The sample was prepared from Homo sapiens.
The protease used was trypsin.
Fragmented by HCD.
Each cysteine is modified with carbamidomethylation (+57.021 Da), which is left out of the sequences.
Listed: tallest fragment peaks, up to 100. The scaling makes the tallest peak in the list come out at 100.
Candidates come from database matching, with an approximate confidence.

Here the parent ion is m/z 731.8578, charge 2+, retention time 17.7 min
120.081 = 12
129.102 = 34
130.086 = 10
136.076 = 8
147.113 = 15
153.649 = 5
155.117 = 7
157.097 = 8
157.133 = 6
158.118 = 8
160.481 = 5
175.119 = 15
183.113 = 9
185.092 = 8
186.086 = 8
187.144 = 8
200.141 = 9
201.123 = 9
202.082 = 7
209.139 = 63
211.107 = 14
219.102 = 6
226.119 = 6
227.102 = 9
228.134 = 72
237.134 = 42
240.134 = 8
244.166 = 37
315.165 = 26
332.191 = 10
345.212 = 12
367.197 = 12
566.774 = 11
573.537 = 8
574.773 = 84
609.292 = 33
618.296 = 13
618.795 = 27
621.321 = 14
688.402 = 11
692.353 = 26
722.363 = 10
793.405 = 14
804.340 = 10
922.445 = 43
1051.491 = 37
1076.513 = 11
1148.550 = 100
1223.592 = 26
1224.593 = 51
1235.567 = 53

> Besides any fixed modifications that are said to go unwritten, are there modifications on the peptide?
Yes; deamidation on Q10.

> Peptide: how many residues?
It contains 13 residues.

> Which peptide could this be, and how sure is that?
LNSPEETAFQ[Deamidated]TPK 99%

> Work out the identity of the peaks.
y1 (147.113), y2 (244.166), y3 (345.212), y5 (621.321), y6 (692.353), y7 (793.405), y8 (922.445), y9 (1051.491), y10 (1148.550), y10++ (574.773), y11 (1235.567), y11++ (618.296), b2 (228.134), b3 (315.165), y1-H2O (129.102), y1-NH3 (130.086), y11-H2O++ (609.292), b2-NH3 (211.107), a2 (200.141), int(SP-CO) (157.097), int(SP) (185.092), int(NS) (202.082), int(PE) (227.102), imm(F) (120.081)

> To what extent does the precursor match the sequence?
Calculated m/z: 731.8566; error: +1.6 ppm.